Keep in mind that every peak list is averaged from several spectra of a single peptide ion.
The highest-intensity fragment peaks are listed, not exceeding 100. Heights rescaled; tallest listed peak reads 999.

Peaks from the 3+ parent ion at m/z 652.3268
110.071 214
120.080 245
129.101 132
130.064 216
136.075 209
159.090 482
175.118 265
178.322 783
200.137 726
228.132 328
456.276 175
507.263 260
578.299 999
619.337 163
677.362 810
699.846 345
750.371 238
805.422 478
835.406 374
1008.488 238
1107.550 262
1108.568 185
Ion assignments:
* 175.118 = y1 +R
* 507.263 = y4 +NFA
* 578.299 = y5 +A
* 677.362 = y6 +V
* 805.422 = y7 +Q
* 456.276 = b4
* 619.337 = b5 +Y
* 835.406 = b7 +TD
* 200.137 = int. QV-CO
* 228.132 = int. QV
* 120.080 = imm. F
* 136.075 = imm. Y
* 159.090 = imm. W
Best candidate: KEVVYTDWEQVANFAR (prob. 99%)
Mods: none; Calculated mass: 1953.9585 Da; Intensity explained: 68%; Bond coverage: 8 of 15; Protein match: Protoporphyrinogen IX dehydrogenase [quinone] (hemG, P0ACB4); Location: 154-169; Taxon: Escherichia coli; Stretches of unproven order: K1-V4, T6-D7, W8-E9, N13-A15

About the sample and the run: This sample is of Escherichia coli origin. Fragmentation method: HCD.